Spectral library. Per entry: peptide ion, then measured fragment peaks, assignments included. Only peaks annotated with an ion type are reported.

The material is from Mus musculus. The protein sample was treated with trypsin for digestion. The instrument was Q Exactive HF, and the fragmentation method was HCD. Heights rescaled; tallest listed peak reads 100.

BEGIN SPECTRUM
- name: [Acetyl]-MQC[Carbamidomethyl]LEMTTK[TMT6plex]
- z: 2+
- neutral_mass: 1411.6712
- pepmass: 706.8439
#mz,I,label
133.043,19,C(cam) immonium
146.064,39,a1
174.058,63,b1
230.170,100,intact tag
243.134,14,int(LE)
274.122,18,a2
289.096,26,int(QC[Carbamidomethyl])
302.117,80,b2
376.275,89,y1
385.154,11,int(C[Carbamidomethyl]LE-H2O)
403.165,19,int(C[Carbamidomethyl]LE)
462.147,29,b3
477.324,70,y2
578.371,83,y3
709.412,47,y4
820.442,10,y5-H2O
838.454,38,y5
951.538,9,y6
END SPECTRUM
Confidence: almost certain, 99%

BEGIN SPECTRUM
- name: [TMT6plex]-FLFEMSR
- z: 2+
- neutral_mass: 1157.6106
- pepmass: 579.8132
#mz,I,label
120.081,53,F immonium
158.092,41,y1-NH3
175.119,68,y1
230.170,100,intact tag
233.165,20,int(LF-CO)
245.124,20,y2-NH3
261.160,22,int(LF)
277.118,24,int(FE)
349.243,24,a1
376.165,14,y3-NH3
377.238,46,b1
390.202,7,int(LFE)
393.191,28,y3
462.328,6,a2
490.322,62,b2
609.396,6,a3
637.392,27,b3
766.435,35,b4
782.386,13,y6
END SPECTRUM
Confidence: highly likely, 95%

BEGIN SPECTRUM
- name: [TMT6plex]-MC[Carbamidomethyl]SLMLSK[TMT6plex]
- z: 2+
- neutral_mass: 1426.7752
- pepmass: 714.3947
#mz,I,label
230.170,100,intact tag
333.216,4,a1
361.154,3,int(C[Carbamidomethyl]SL)
361.210,12,b1
376.276,20,y1
463.307,11,y2
493.246,4,a2
521.241,5,b2
576.393,8,y3
580.279,5,a3
608.275,14,b3
693.364,4,a4
707.432,4,y4
721.358,16,b4
824.402,3,a5
852.398,18,b5
907.551,3,y6
END SPECTRUM
Confidence: almost certain, 99%

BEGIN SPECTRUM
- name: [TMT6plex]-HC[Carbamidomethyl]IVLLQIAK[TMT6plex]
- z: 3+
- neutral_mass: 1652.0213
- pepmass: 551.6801
#mz,I,label
133.043,13,C(cam) immonium
214.155,4,int(LQ-CO)
230.170,58,intact tag
242.150,10,int(LQ)
264.134,27,b2++
320.675,34,b3++
339.234,6,a1
367.228,32,b1
370.210,10,b4++
376.275,47,y1
447.312,100,y2
499.266,9,a2
527.260,69,b2
560.397,50,y3
612.349,20,a3
640.344,54,b3
671.427,13,y4-NH3
688.457,16,y4
711.418,10,a4
739.412,60,b4
852.496,28,b5
END SPECTRUM
Confidence: almost certain, 99%

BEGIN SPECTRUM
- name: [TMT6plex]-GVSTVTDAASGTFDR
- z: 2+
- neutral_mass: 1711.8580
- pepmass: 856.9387
#mz,I,label
120.081,18,F immonium
158.093,15,y1-NH3
175.119,100,y1
217.082,5,int(TD)
230.171,60,intact tag
259.197,10,a1
263.103,5,int(FD)
273.120,14,y2-NH3
287.192,42,b1
290.146,5,y2
358.265,36,a2
386.260,27,b2
420.188,10,y3-NH3
473.292,19,b3
546.346,9,a4
556.330,10,b4-H2O
574.340,31,b4
595.284,8,y5
673.409,18,b5
682.315,5,y6
774.457,7,b6
824.391,63,y8
889.484,31,b7
939.418,5,y9
960.521,11,b8
1031.558,7,b9
1040.464,5,y10
1327.618,10,y13
END SPECTRUM
Confidence: almost certain, 99%